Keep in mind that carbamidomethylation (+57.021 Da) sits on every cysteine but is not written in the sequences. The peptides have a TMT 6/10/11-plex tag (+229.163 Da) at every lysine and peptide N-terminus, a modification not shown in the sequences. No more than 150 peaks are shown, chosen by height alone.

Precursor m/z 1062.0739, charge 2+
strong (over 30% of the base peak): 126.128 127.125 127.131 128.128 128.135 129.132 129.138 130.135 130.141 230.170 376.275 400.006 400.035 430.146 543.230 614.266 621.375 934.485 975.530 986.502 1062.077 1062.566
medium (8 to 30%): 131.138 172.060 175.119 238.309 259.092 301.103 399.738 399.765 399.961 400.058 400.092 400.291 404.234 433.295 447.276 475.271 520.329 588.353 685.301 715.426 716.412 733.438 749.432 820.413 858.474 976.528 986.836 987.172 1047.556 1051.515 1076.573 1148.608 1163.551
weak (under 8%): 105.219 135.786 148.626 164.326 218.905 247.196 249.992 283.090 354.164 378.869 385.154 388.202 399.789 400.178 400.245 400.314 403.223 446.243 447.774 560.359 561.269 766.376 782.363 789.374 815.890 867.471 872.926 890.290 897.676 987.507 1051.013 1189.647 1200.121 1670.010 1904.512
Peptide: SSALQW(diox)LTPEQTSGK
ID confidence: 90%
Other candidates: nothing close
Elemental formula: C87[13C]8H153N21[15N]2O31
Bonds covered: 12 of 14
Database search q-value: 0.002
Source protein: Leukotriene A-4 hydrolase (Lta4h, P30349)
Protein positions: 113-127
Order not shown by the fragments: S1-S2, P9-E10
Fragment assignments:
ion	m/z
reporter ion	126.128
reporter ion	127.125
reporter ion	127.131
reporter ion	128.128
reporter ion	128.135
reporter ion	129.132
reporter ion	129.138
reporter ion	130.135
reporter ion	130.141
reporter ion	131.138
tag ion	230.170
y1+	376.275
b2+	404.234
y2+	433.295
a3+	447.276
b3+	475.271
y3+	520.329
a4+	560.359
internal QW(diox)LT	561.269
b4+	588.353
y4+	621.375
b5+	716.412
y5+	749.432
b6+	934.485
y7+	975.530
y7+ isotope	976.528
b7+	1047.556
y8+	1076.573
b8+	1148.608
y9+	1189.647

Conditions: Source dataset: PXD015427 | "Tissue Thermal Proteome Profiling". The sample analysed here came from Rattus norvegicus. The digest was prepared with trypsin. The spectra come from Q Exactive, and fragmentation was by HCD.